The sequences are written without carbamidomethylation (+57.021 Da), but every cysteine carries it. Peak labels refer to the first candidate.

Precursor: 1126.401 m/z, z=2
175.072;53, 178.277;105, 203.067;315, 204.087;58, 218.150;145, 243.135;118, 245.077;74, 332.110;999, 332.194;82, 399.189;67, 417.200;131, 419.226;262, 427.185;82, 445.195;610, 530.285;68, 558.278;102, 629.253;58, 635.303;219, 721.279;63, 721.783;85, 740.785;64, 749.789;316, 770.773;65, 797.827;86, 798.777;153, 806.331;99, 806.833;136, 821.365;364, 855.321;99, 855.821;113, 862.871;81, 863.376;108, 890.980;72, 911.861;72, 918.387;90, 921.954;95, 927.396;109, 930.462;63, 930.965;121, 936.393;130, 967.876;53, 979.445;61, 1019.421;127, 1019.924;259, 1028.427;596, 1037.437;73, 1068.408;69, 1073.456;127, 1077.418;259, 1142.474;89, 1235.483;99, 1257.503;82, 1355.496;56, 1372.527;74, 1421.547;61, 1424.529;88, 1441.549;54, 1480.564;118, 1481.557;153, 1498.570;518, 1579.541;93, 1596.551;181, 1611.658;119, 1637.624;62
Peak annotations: 175.07 is a2; 203.07 is b2; 218.15 is y2; 243.14 is internal-EL; 245.08 is internal-DE; 332.11 is b3; 332.19 is y3; 417.20 is a4; 419.23 is y4; 427.19 is b4-H2O; 445.20 is b4; 530.29 is a5; 558.28 is b5; 629.25 is y12-H3PO4²⁺; 635.30 is y6; 798.78 is y15-H3PO4²⁺; 821.37 is y8; 855.32 is y16-H3PO4²⁺; 855.82 is y16-H3PO4²⁺ 13C; 911.86 is y17-H3PO4²⁺; 918.39 is y9-H2O; 936.39 is y9; 1073.46 is y10; 1077.42 is precursor-H3PO4²⁺; 1142.47 is y11-H3PO4; 1257.50 is y12-H3PO4; 1372.53 is y13-H3PO4; 1596.55 is y15-H3PO4
Candidates, best first:
  SDELLGS(ph)DDS(ph)HDGESESNAK [secure, 99%]
PTMs: phosphorylation on S7 and phosphorylation on S10
Calculated monoisotopic mass: 2250.7839 Da
Matched intensity: 54%
Bond coverage: 11 of 19
Neutral mass: 2250.787 Da
Order not shown by the fragments: S1-D2, G6-S10, G13-E14, S15-E16, A19-K20

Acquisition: Species in the dataset: Saccharomyces cerevisiae and Homo sapiens. Conditions of this sample: extract: phosphopeptides (Fe(III)-IMAC enrichment). Measurements were performed with Orbitrap Fusion Lumos as the instrument.